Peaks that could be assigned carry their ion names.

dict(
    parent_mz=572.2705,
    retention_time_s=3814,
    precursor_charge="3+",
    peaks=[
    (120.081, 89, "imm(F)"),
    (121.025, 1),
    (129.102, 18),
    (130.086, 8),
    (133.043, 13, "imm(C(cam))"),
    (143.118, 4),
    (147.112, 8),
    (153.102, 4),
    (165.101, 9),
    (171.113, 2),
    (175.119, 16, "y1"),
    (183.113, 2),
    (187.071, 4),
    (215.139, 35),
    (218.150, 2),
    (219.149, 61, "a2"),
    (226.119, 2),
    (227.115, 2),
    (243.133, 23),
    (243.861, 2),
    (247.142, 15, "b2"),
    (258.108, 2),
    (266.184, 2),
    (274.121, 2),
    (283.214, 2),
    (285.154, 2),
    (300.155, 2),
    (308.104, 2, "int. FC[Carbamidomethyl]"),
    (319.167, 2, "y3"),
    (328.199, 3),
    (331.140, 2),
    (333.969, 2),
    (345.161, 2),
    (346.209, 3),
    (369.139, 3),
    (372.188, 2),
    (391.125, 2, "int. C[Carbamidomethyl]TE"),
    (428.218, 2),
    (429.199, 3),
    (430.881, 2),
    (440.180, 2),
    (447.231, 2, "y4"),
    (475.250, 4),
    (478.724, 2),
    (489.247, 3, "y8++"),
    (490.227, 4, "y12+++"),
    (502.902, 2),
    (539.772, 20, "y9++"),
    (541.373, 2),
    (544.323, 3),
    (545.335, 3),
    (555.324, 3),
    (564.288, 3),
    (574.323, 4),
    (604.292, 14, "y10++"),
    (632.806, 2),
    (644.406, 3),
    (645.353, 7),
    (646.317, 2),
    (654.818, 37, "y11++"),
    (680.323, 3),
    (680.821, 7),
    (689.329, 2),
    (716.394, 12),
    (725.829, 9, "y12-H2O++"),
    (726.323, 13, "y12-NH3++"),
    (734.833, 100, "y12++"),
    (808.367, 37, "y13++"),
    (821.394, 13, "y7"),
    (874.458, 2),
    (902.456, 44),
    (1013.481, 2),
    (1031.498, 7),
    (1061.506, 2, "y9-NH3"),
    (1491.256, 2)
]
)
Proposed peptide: VFC[Carbamidomethyl]TETRPYNQGSR (high, 99%)
Mods: carbamidomethylation on C3
Molecular formula: C72H111N23O24S
Precursor mass error: +0.2 ppm
Explained intensity: 61%
Bonds covered: 10 of 13
Neutral mass: 1713.790 Da
Order taken from the database: P8-N10, G12-S13
Looks chimeric with: IEGEAAVEQAK (2+, m/z 572.80): 147.11 = y1, 218.15 = y2, 243.13 = b2, 300.16 = b3, 346.21 = y3, 429.20 = b4, 475.25 = y4, 574.32 = y5, 645.35 = y6, 716.39 = y7, 902.46 = y9, 1031.50 = y10

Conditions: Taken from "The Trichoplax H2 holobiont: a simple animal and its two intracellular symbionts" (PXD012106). Source species: Trichoplax sp. H2. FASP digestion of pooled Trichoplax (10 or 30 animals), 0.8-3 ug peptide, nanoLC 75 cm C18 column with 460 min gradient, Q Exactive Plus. Sample conditions: material: whole animals. Digest: trypsin. Fragmentation mode: HCD.